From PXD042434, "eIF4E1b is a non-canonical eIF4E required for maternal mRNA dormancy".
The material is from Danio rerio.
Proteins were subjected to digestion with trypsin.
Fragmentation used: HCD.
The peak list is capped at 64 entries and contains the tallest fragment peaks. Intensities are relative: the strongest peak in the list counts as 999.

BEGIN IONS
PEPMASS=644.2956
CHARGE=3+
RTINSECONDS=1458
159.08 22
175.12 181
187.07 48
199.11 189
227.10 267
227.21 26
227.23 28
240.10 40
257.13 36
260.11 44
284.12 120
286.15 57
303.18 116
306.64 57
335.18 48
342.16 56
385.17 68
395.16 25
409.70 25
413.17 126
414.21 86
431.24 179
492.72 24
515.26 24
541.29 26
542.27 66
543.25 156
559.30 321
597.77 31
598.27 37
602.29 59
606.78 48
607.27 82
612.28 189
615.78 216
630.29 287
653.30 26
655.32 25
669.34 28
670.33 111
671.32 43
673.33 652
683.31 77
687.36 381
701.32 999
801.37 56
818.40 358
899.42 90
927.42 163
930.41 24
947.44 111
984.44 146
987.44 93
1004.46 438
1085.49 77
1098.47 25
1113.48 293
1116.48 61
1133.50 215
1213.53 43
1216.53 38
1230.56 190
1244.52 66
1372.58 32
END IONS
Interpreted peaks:
mz,ion
175.12,y1 +R
303.18,y2 +Q
431.24,y3 +Q
559.30,y4 +Q
687.36,y5 +Q
818.40,y6 +M
409.70,y6^2
947.44,y7 +E
1004.46,y8 +G
1133.50,y9 +E
1230.56,y10 +P
615.78,y10^2
286.15,b2 +RE
414.21,b4 +GA
543.25,b5 +E
630.29,b6 +S
701.32,b7 +A
927.42,b9 +PE
984.44,b10 +G
492.72,b10^2
1113.48,b11 +E
1244.52,b12 +M
1372.58,b13 +Q
541.29,y4-H2O
542.27,y4-NH3
670.33,y5-NH3
801.37,y6-NH3
930.41,y7-NH3
987.44,y8-NH3
1116.48,y9-NH3
1213.53,y10-NH3
606.78,y10-H2O^2
607.27,y10-NH3^2
612.28,b6-H2O
306.64,b6-H2O^2
683.31,b7-H2O
342.16,b7-H2O^2
515.26,a5
602.29,a6
673.33,a7
899.42,a9
1085.49,a11
1216.53,a12
159.08,internal SA
187.07,internal EG
199.11,internal PE-CO
227.10,internal PE
257.13,internal QQ
260.11,internal MQ
284.12,internal PEG
385.17,internal ESAP
413.17,internal PEGE
Peptide call: REGAESAPEGEMQQQQR (confident)
Formula: C75H123N27O31S
Monoisotopic mass: 1929.8599 Da
Error: +2.6 ppm
Matched intensity: 95%
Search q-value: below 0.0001
Protein match: Y-box-binding protein 1 (ybx1, B5DE31)
Protein positions: 154-170
Protein's organism: Danio rerio
Precursor neutral mass: 1929.865 Da
Order not shown by the fragments: R1-E2, G3-A4